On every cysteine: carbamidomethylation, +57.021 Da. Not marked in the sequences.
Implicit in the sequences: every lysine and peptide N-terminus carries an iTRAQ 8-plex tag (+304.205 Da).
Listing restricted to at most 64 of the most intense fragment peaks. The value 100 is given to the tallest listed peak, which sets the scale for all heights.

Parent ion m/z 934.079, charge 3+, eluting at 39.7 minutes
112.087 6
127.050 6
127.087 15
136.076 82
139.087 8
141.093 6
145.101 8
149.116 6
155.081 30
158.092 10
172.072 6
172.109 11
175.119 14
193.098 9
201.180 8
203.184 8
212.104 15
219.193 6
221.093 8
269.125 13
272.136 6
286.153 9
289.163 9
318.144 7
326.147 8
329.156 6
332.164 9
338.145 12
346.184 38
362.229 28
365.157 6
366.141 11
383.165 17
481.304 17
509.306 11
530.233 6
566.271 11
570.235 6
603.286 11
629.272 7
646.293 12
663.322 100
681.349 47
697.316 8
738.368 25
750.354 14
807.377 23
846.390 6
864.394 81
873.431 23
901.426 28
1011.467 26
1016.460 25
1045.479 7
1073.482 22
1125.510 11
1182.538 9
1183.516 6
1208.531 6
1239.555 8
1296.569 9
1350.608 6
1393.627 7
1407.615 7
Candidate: GFGDGYN[Deamidated]GYGGGPGGGNFGGSPGYGGGR
Est. probability: 99%
Molecular formula: C115[13C]7H166N35[15N]O41; Theoretical neutral mass: 2799.2216 Da; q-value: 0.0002
Peak labels: 112.09 = R-NH3 immonium, 127.09 = int. GP-CO, 136.08 = Y immonium, 155.08 = int. GP, 158.09 = y1-NH3+, 172.07 = int. GN, 175.12 = y1+, 193.10 = int. GY-CO, 212.10 = int. GGP, 221.09 = int. GY, 269.13 = int. GGGP, 272.14 = y3-NH3+, 289.16 = y3+, 318.14 = int. PGY, 329.16 = y4-NH3+, 332.16 = y7++, 346.18 = y4+, 362.23 = b1+, 383.17 = int. PGGGN, 481.30 = a2+, 509.31 = b2+, 530.23 = int. PGGGNF, 566.27 = y6+, 646.29 = y7-NH3+, 663.32 = y7+, 681.35 = b4+, 697.32 = y16++, 738.37 = b5+, 750.35 = y8+, 807.38 = y9+, 846.39 = y10-H2O+, 864.39 = y10+, 901.43 = b6+, 1011.47 = y11+, 1016.46 = b7+, 1073.48 = b8+, 1125.51 = y12+, 1182.54 = y13+, 1239.56 = y14+, 1296.57 = y15+, 1350.61 = b11+, 1393.63 = y16+, 1407.62 = b12+

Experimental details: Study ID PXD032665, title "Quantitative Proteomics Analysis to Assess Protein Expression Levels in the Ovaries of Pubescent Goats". Organism(s): Capra hircus. Recorded for this sample: strain: Anhui white goat; material: ovary; itraq mix: prepubertal and pubertal ovaries. Digestion: trypsin. The instrument was Q Exactive HF.